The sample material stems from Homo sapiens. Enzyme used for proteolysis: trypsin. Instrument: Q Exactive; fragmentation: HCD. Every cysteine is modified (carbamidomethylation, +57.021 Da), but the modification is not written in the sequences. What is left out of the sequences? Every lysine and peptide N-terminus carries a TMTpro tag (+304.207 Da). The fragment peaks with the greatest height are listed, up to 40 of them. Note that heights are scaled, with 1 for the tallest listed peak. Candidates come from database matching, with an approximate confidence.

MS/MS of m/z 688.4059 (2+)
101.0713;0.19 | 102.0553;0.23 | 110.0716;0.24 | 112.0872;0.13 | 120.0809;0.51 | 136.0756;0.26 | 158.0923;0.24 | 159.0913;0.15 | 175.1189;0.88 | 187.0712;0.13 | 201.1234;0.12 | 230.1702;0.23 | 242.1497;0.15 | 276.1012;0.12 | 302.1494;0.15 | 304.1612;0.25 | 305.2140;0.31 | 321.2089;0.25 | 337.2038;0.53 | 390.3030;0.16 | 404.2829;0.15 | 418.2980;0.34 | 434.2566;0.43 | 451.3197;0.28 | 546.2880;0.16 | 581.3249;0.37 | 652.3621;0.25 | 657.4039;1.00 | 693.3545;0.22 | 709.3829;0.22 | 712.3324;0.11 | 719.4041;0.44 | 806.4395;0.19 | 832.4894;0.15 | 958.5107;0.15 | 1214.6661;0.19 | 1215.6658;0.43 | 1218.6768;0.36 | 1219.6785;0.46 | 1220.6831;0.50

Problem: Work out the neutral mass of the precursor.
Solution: 1374.797 Da, obtained as 2 × (m/z − 1.00728).

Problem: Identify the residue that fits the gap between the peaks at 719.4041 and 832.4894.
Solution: The observed gap, 113.0853, agrees with the residue mass of leucine or isoleucine (L/I), 113.0841.

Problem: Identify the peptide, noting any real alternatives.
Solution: LWDLQQLR (prob. 98%)

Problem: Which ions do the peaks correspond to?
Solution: 101.07 = imm(Q), 112.09 = imm(R-NH3), 158.09 = y1-NH3, 159.09 = imm(W), 175.12 = y1, 305.21 = intact tag, 390.30 = a1, 418.30 = b1, 657.40 = y5, 719.40 = b3, 832.49 = b4, 958.51 = y7
Probably mixed in: EFAGEDTSDLFLEER (3+), giving 304.16 = y2, 546.29 = y4, 581.32 = b2, 652.36 = b3, 693.35 = y5, 709.38 = b4, 806.44 = y6